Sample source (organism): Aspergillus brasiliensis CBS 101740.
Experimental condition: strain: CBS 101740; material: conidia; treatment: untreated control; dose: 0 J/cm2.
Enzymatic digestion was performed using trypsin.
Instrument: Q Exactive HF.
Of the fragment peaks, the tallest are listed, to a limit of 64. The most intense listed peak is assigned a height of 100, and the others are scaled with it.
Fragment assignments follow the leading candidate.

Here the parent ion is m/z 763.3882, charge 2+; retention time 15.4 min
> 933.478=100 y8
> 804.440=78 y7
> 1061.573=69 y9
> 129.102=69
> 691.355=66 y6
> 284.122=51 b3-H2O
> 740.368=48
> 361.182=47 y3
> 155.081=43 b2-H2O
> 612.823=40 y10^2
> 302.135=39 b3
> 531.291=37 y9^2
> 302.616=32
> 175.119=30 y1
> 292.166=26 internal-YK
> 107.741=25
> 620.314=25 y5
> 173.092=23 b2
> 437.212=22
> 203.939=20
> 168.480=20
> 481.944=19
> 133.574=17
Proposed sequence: ATEYKELAMKGER
Estimated confidence: 99%
Could also be: -
Chemical formula: C65H108N18O22S
Monoisotopic mass: 1524.7606 Da
Mass error: +0.8 ppm
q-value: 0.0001
Protein's organism: Aspergillus brasiliensis
Stretches of unproven order: A1-T2, M9-K10, G11-E12